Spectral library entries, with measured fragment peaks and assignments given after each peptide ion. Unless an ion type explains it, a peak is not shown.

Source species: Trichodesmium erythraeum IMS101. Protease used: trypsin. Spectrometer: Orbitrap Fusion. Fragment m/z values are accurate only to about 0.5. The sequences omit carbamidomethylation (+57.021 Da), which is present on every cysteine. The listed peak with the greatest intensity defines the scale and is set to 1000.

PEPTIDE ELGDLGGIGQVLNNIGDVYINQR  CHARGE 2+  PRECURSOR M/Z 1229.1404
399.19 ... 731 = y3-H2O
415.14 ... 349 = b4
417.22 ... 492 = y3
530.42 ... 440 = y4
642.36 ... 357 = b7
675.33 ... 372 = y5-H2O
693.35 ... 399 = y5
792.43 ... 718 = y6
923.43 ... 359 = b10-NH3
964.44 ... 857 = y8
1191.54 ... 615 = y10
1192.48 ... 381 = y10+i
1305.66 ... 1000 = y11
1418.86 ... 424 = y12
1419.77 ... 405 = y12+i
Confidence in the match: 99%

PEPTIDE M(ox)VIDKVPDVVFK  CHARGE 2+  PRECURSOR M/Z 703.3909
129.19 ... 352 = y1-H2O
147.13 ... 260 = y1
219.13 ... 755 = a2
247.15 ... 427 = b2
294.24 ... 668 = y2
360.24 ... 1000 = b3
361.18 ... 248 = b3+i
492.35 ... 319 = y4
803.44 ... 383 = y7
931.53 ... 238 = y8
1013.52 ... 268 = b9
1046.56 ... 971 = y9
1047.56 ... 317 = y9+i
1159.64 ... 372 = y10
1160.62 ... 207 = y10+i
Confidence in the match: 99%